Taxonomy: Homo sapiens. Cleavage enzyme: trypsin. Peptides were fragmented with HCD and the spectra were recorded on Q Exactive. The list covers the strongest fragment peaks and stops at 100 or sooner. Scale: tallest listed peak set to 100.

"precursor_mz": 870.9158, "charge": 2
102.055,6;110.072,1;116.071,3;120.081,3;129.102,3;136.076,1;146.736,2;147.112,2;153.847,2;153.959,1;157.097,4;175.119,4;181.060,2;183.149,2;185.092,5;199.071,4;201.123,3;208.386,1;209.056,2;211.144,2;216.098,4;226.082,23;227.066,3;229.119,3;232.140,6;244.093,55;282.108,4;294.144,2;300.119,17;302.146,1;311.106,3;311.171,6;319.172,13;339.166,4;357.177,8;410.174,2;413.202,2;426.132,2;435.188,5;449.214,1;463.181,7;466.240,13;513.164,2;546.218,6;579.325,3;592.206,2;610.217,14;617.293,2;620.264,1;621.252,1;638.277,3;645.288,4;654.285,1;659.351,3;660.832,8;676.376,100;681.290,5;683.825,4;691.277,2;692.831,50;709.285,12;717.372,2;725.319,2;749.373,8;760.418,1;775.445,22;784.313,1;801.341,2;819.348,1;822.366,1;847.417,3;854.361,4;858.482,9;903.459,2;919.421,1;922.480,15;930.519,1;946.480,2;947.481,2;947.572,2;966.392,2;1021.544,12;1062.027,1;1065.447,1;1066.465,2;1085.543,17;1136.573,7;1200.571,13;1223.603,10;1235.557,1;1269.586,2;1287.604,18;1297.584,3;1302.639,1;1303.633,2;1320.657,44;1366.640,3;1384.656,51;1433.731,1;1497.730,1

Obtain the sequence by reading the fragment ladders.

The neutral mass is 1739.817 Da for the 2+ precursor at m/z 870.9158.

For the y series, read from the C-terminus and start from water plus a proton (19.018):
y1 175.119: +156.101 = R
y2 232.140: +57.021 = G
y3 319.172: +87.032 = S
y4 466.240: +147.068 = F
y5 579.325: +113.085 = L/I
y6 676.376: +97.051 = P
y7 775.445: +99.069 = V
y8 922.480: +147.035 = M(+15.99)
y9 1085.543: +163.063 = Y
y10 1200.571: +115.028 = D
y11 1287.604: +87.033 = S
y12 1384.656: +97.052 = P
y13 1497.730: +113.074 = L/I
Gap between the last y ion and the whole peptide (MH+): 243.09 = a gap consistent with D + Q, or E + N, or G + W

b ladder as read from the N-terminus, with a proton (1.007) as the base:
b2 244.093: +243.086 = a gap consistent with D + Q, or E + N, or G + W
b3 357.177: +113.084 = L/I
b(n) 819.348: +462.171 = a stretch of undetermined residues
b(n) 966.392: +147.044 = M(+15.99)
b(n) 1065.447: +99.055 = V

Result: {243.086}LPSDYM[Oxidation]VPLFSGR, incomplete where a mass is shown. Read L as L or I.

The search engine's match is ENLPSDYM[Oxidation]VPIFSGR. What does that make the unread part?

Gap 243.086 -> EN (243.086)
Its calculated mass is 1739.819 Da, and the precursor gives 1739.817.

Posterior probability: 99%
Explained peaks: 102.055 -> a1, 120.081 -> imm(F), 136.076 -> imm(Y), 157.097 -> int PS-CO, 175.119 -> y1, 183.149 -> int LP-CO, 185.092 -> int PS, 211.144 -> int LP, 216.098 -> a2, 226.082 -> b2-H2O, 227.066 -> b2-NH3, 232.140 -> y2, 244.093 -> b2, 282.108 -> int PSD-H2O, 300.119 -> int PSD, 302.146 -> y3-NH3, 311.106 -> int YM[Oxidation], 319.172 -> y3, 339.166 -> b3-H2O, 357.177 -> b3, 410.174 -> int YM[Oxidation]V, 413.202 -> int LPSD, 426.132 -> int DYM[Oxidation], 449.214 -> y4-NH3, 463.181 -> int PSDY, 466.240 -> y4, 513.164 -> int SDYM[Oxidation], 579.325 -> y5, 610.217 -> int PSDYM[Oxidation], 638.277 -> b6-H2O, 659.351 -> y6-NH3, 660.832 -> y12-CH4SO(2+), 676.376 -> y6, 683.825 -> y12-H2O(2+), 692.831 -> y12(2+), 709.285 -> int PSDYM[Oxidation]V, 717.372 -> y13-CH4SO(2+), 749.373 -> y13(2+), 775.445 -> y7, 801.341 -> b7-H2O, 819.348 -> b7, 858.482 -> y8-CH4SO, 922.480 -> y8, 966.392 -> b8, 1021.544 -> y9-CH4SO, 1065.447 -> b9, 1085.543 -> y9, 1136.573 -> y10-CH4SO, 1200.571 -> y10, 1223.603 -> y11-CH4SO, 1269.586 -> y11-H2O, 1287.604 -> y11, 1320.657 -> y12-CH4SO, 1366.640 -> y12-H2O, 1384.656 -> y12, 1433.731 -> y13-CH4SO, 1497.730 -> y13